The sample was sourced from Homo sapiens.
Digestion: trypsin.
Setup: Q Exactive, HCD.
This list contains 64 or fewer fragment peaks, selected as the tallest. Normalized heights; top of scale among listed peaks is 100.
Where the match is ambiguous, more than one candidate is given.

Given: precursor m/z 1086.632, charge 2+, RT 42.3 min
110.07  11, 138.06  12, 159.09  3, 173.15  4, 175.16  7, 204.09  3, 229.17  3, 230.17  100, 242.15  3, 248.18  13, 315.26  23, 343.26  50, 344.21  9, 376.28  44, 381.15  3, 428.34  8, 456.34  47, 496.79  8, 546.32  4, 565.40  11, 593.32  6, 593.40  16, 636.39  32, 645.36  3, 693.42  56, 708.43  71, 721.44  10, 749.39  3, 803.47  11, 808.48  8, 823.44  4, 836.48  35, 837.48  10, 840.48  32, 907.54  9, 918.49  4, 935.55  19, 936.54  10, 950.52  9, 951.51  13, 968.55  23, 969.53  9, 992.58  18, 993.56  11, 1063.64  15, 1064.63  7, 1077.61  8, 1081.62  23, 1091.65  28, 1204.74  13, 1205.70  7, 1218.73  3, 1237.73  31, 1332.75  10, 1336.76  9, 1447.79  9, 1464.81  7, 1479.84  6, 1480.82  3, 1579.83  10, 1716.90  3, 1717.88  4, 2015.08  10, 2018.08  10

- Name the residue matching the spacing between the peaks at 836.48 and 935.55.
  The two peaks differ by 99.07; this matches valine (V), residue mass 99.07.

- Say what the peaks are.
  110.07 -> immonium H | 230.17 -> cleaved tag | 242.15 -> int(IQ) | 315.26 -> a1 | 343.26 -> b1 | 376.28 -> y1 | 381.15 -> int(HDQ) | 428.34 -> a2 | 456.34 -> b2 | 496.79 -> b7(2+) | 546.32 -> b8(2+) | 565.40 -> a3 | 593.40 -> b3 | 636.39 -> y3 | 693.42 -> y4 | 708.43 -> b4 | 836.48 -> b5 | 840.48 -> y5 | 935.55 -> b6 | 951.51 -> y6-NH3 | 968.55 -> y6 | 992.58 -> b7 | 1081.62 -> y7 | 1091.65 -> b8 | 1204.74 -> b9 | 1237.73 -> y9 | 1479.84 -> b11

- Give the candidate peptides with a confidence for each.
  (+229.16)-LLHDQVGVIQFGPYK(+229.16)
Probability: 0.99
Other possibilities: none found